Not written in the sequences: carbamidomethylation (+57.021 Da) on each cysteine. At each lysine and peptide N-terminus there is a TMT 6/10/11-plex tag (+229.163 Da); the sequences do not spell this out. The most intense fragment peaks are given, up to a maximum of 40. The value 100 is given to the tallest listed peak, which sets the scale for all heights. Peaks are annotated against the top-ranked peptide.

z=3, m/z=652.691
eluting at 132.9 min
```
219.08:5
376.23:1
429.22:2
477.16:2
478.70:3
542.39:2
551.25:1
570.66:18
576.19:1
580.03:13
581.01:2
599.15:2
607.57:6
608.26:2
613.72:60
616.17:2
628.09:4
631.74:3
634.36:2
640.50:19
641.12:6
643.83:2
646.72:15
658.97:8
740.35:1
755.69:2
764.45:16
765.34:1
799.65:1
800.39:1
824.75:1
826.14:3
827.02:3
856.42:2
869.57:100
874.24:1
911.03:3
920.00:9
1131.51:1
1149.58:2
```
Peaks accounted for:
219.08 → y(2)
640.50 → y(6)
478.70 → b(7)++
658.97 → b(10)++
764.45 → b(12)++
869.57 → b(14)++
920.00 → b(15)++
911.03 → b(15)-H2O++
646.72 → parent-H2O+++
First choice: ILCPGGEGFRPNPITV
Assignment confidence: 85%
Modifications: only the fixed ones
Theoretical neutral mass: 1955.0502 Da
Cleavages seen: 5 of 15
Order taken from the database: I1-E7, G8-R10, P11-N12, P13-I14

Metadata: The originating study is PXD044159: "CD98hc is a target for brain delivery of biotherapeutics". Organism(s): Homo sapiens. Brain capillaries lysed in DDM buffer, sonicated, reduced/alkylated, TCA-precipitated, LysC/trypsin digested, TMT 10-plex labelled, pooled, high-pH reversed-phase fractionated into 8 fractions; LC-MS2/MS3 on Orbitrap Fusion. Protein digestion was performed with trypsin. Acquisition details: instrument Orbitrap Fusion, fragmentation CID. Fragment tolerance: 0.5 m/z.